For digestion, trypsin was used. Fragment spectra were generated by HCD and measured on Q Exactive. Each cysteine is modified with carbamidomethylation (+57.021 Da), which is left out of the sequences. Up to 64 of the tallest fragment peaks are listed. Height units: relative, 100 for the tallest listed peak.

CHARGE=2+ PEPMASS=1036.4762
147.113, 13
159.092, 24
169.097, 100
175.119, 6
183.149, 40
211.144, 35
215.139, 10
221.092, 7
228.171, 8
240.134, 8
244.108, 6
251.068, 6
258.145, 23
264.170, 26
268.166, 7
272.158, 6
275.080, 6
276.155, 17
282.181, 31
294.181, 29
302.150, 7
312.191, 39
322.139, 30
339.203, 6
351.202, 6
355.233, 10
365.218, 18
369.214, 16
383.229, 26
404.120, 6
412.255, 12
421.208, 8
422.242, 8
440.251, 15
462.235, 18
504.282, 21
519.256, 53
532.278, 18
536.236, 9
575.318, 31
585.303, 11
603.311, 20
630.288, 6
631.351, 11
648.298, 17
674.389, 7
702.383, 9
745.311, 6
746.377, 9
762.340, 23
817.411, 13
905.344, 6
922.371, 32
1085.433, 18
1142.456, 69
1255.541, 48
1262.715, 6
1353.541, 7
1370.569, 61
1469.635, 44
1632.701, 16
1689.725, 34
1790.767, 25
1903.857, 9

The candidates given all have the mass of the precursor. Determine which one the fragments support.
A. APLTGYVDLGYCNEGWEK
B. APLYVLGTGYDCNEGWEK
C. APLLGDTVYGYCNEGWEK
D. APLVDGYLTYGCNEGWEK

Answer: A

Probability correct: 0.99
Assigned peaks: y1 = 147.11, Imm-W = 159.09, b2 = 169.10, PL-CO internal = 183.15, PL internal = 211.14, LT internal = 215.14, GY internal = 221.09, GW internal = 244.11, y2-H2O = 258.15, b3-H2O = 264.17, LTG internal = 272.16, CN internal = 275.08, y2 = 276.16, b3 = 282.18, PLT-H2O internal = 294.18, PLT internal = 312.19, TGY internal = 322.14, a4 = 355.23, b4-H2O = 365.22, PLTG internal = 369.21, b4 = 383.23, CNE internal = 404.12, a5 = 412.26, TGYV internal = 421.21, b5-H2O = 422.24, b5 = 440.25, y3 = 462.24, y4 = 519.26, PLTGY internal = 532.28, a6 = 575.32, b6-H2O = 585.30, b6 = 603.31, y5-H2O = 630.29, y5 = 648.30, a7 = 674.39, b7 = 702.38, y6-NH3 = 745.31, y6 = 762.34, b8 = 817.41, y7-NH3 = 905.34, y7 = 922.37, y8 = 1085.43, y9 = 1142.46, y10 = 1255.54, y11-NH3 = 1353.54, y11 = 1370.57, y12 = 1469.64, y13 = 1632.70, y14 = 1689.73, y15 = 1790.77, y16 = 1903.86